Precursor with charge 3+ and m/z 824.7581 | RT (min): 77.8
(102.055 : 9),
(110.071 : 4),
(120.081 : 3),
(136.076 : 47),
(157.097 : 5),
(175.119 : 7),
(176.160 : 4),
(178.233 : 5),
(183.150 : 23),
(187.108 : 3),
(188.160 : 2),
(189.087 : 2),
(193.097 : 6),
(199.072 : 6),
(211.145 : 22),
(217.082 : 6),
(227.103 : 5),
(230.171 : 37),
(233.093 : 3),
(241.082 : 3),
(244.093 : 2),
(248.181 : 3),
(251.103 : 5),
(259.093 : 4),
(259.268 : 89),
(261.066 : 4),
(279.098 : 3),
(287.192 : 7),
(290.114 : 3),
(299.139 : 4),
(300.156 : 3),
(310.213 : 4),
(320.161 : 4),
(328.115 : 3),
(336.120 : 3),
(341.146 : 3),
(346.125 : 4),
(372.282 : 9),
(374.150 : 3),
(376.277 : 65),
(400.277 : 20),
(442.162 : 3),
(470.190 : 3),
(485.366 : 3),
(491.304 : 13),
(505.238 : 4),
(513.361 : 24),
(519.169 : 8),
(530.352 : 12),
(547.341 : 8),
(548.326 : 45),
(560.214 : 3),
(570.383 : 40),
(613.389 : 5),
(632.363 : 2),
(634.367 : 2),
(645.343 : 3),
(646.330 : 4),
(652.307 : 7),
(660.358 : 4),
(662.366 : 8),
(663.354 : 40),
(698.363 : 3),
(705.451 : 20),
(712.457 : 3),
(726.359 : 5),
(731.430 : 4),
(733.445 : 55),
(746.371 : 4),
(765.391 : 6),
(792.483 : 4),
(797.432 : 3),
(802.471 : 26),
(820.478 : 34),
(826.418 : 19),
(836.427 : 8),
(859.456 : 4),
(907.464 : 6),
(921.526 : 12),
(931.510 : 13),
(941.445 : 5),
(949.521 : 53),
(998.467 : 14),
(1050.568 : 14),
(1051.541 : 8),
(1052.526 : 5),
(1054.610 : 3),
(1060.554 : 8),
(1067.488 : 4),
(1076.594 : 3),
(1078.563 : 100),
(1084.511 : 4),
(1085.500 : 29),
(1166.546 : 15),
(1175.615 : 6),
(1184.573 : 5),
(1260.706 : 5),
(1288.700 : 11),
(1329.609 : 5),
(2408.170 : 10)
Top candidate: (tmt)-GILGYSEEPLVSGDYN(deam)GN(deam)K(tmt)
Match probability: 0.99
Molecular formula: C104[13C]8H172N22[15N]2O38; Cleavages seen: 18 of 18; Neutral mass: 2471.252 Da; Residues whose order the peaks leave open: none
What each peak is:
- 102.06: imm(E)
- 136.08: imm(Y)
- 183.15: int. PL-CO
- 187.11: int. VS
- 189.09: int. SE-CO
- 199.07: int. SE-H2O
- 211.15: int. PL
- 217.08: int. SE
- 227.10: int. EP
- 230.17: whole tag
- 233.09: int. YS-H2O
- 241.08: int. EE-H2O
- 251.10: int. YS
- 259.09: int. EE
- 279.10: int. DY
- 287.19: b(1)
- 310.21: int. PLV
- 328.12: int. SEE-H2O
- 336.12: int. GDY
- 346.13: int. SEE
- 372.28: a(2)
- 376.28: y(1)
- 400.28: b(2)
- 485.37: a(3)
- 491.30: y(2)
- 513.36: b(3)
- 548.33: y(3)
- 570.38: b(4)
- 645.34: y(4)-H2O
- 646.33: y(4)-NH3
- 663.35: y(4)
- 705.45: a(5)
- 733.45: b(5)
- 792.48: a(6)
- 802.47: b(6)-H2O
- 820.48: b(6)
- 826.42: y(5)
- 921.53: a(7)
- 931.51: b(7)-H2O
- 941.45: y(6)
- 949.52: b(7)
- 998.47: y(7)
- 1050.57: a(8)
- 1060.55: b(8)-H2O
- 1067.49: y(8)-H2O
- 1078.56: b(8)
- 1085.50: y(8)
- 1166.55: y(9)-H2O
- 1175.62: b(9)
- 1184.57: y(9)
- 1260.71: a(10)
- 1288.70: b(10)

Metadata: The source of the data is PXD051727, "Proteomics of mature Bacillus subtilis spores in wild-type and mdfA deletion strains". Sample origin: Bacillus subtilis PY79. Protease: trypsin. Analysis was carried out on Orbitrap Fusion.